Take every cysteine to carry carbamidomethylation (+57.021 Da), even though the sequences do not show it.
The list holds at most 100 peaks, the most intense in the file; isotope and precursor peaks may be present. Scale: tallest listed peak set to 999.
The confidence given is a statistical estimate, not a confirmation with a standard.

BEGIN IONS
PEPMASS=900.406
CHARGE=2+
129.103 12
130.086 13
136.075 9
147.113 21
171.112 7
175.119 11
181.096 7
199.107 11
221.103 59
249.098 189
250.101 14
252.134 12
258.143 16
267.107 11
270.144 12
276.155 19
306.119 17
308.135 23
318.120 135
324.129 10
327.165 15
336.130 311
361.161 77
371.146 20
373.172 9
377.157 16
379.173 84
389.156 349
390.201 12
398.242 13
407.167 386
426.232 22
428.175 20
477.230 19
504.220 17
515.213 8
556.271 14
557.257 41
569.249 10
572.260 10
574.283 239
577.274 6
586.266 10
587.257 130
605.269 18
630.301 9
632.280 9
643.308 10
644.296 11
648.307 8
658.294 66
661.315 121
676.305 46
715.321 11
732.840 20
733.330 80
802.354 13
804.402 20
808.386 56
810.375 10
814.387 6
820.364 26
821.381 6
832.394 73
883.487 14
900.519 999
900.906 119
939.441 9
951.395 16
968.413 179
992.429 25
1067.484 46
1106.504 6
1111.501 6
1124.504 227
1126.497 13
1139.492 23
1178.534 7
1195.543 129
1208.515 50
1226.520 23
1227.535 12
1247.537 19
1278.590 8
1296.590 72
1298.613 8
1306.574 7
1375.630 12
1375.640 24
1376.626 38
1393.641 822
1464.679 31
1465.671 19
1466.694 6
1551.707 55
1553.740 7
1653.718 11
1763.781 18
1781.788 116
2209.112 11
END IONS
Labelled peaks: 147.113 -> y1 +K, 276.155 -> y2 +E, 390.201 -> y3 +N, 477.230 -> y4 +S, 574.283 -> y5 +P, 661.315 -> y6 +S, 808.386 -> y7 +F, 968.413 -> y8 +C, 1067.484 -> y9 +V, 1124.504 -> y10 +G, 1195.543 -> y11 +A, 1296.590 -> y12 +T, 1393.641 -> y13 +P, 1464.679 -> y14 +A, 732.840 -> y14++, 1551.707 -> y15 +S, 249.098 -> b2 +(pyro)-QH, 336.130 -> b3 +S, 407.167 -> b4 +A, 504.220 -> b5 +P, 605.269 -> b6 +T, 676.305 -> b7 +A, 733.330 -> b8 +G, 832.394 -> b9 +V, 992.429 -> b10 +C, 1139.492 -> b11 +F, 1226.520 -> b12 +S, 129.103 -> y1-H2O, 130.086 -> y1-NH3, 258.143 -> y2-H2O, 373.172 -> y3-NH3, 556.271 -> y5-H2O, 557.257 -> y5-NH3, 643.308 -> y6-H2O, 951.395 -> y8-NH3, 1375.630 -> y13-H2O, 1376.626 -> y13-NH3, 318.120 -> b3-H2O, 389.156 -> b4-H2O, 587.257 -> b6-H2O, 658.294 -> b7-H2O, 715.321 -> b8-H2O, 814.387 -> b9-H2O, 1208.515 -> b12-H2O, 221.103 -> a2, 308.135 -> a3, 379.173 -> a4, 577.274 -> a6, 648.307 -> a7, 804.402 -> a9, 1111.501 -> a11, 171.112 -> PT-CO internal, 181.096 -> PT-H2O internal, 199.107 -> PT internal, 252.134 -> APT-H2O internal, 270.144 -> APT internal, 327.165 -> PTAG internal, 426.232 -> PTAGV internal, 428.175 -> PSNE internal, 586.266 -> PTAGVC internal, 250.101 -> b2 isotope, 1465.671 -> y14 isotope
Best candidate: (pyro)-QHSAPTAGVCFSPSNEK, 0.99
Elemental formula: C76H114N22O27S
Monoisotopic mass: 1798.7944 Da
Share of listed intensity explained: 73%
Cleavages seen: 15 of 16
Measured neutral mass: 1798.797 Da
Stretches of unproven order: Q1-H2

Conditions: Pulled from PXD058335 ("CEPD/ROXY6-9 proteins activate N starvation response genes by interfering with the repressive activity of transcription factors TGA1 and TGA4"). Material from Arabidopsis thaliana was analysed. Experimental condition: strain: Col-0; material: root; treatment: biotin 150 µM, 1 h; extract: streptavidin pull-down of biotinylated proteins. The protease used was trypsin. The spectra were recorded on Q Exactive HF. Fragment m/z values are singly charged equivalents where a charge could be assigned, and as recorded otherwise.